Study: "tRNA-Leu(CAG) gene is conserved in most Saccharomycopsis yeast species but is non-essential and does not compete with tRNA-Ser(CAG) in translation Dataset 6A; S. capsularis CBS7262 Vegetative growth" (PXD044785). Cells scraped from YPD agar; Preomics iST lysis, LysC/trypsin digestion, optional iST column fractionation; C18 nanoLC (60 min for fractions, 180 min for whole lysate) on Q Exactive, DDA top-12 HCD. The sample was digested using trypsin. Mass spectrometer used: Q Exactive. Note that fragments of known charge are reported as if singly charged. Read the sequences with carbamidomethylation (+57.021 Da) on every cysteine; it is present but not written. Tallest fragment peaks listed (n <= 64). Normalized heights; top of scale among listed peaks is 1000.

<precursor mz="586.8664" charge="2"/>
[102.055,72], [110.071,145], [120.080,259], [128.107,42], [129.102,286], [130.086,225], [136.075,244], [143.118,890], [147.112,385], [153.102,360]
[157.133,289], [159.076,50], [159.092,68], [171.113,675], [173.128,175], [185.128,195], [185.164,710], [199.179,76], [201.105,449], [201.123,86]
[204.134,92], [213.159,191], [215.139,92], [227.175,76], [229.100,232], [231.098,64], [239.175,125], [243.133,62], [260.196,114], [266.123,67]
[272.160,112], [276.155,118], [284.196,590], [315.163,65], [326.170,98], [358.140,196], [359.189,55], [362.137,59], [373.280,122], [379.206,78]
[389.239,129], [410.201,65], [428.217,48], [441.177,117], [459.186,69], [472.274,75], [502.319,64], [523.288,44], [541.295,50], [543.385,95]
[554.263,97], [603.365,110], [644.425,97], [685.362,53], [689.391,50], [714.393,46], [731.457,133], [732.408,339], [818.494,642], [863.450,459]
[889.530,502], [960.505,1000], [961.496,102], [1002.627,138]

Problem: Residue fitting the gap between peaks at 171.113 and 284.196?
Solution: Delta = 113.083; match: leucine or isoleucine (L/I) (residue mass 113.084).

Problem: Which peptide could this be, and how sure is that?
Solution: GILASSTGLLLK - confident

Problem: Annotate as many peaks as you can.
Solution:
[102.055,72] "unknown", [110.071,145] "unknown", [120.080,259] "unknown", [128.107,42] "unknown", [129.102,286] "y1-H2O", [130.086,225] "y1-NH3", [136.075,244] "unknown", [143.118,890] "a2", [147.112,385] "y1", [153.102,360] "b2-H2O"
[157.133,289] "unknown", [159.076,50] "unknown", [159.092,68] "unknown", [171.113,675] "b2", [173.128,175] "unknown", [185.128,195] "unknown", [185.164,710] "unknown", [199.179,76] "unknown", [201.105,449] "unknown", [201.123,86] "unknown"
[204.134,92] "unknown", [213.159,191] "unknown", [215.139,92] "unknown", [227.175,76] "unknown", [229.100,232] "unknown", [231.098,64] "unknown", [239.175,125] "unknown", [243.133,62] "unknown", [260.196,114] "y2", [266.123,67] "unknown"
[272.160,112] "LAS internal", [276.155,118] "unknown", [284.196,590] "b3", [315.163,65] "unknown", [326.170,98] "unknown", [358.140,196] "unknown", [359.189,55] "LASS internal", [362.137,59] "unknown", [373.280,122] "y3", [379.206,78] "unknown"
[389.239,129] "unknown", [410.201,65] "unknown", [428.217,48] "unknown", [441.177,117] "unknown", [459.186,69] "unknown", [472.274,75] "unknown", [502.319,64] "unknown", [523.288,44] "unknown", [541.295,50] "unknown", [543.385,95] "y5"
[554.263,97] "unknown", [603.365,110] "unknown", [644.425,97] "unknown", [685.362,53] "unknown", [689.391,50] "unknown", [714.393,46] "unknown", [731.457,133] "y7", [732.408,339] "unknown", [818.494,642] "y8", [863.450,459] "unknown"
[889.530,502] "y9", [960.505,1000] "unknown", [961.496,102] "unknown", [1002.627,138] "unknown"

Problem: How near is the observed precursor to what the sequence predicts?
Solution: m/z calculated: 586.8661. Resulting error: +0.5 ppm.

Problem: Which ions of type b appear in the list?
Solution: b2 and b3.

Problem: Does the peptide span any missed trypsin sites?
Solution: Zero missed sites.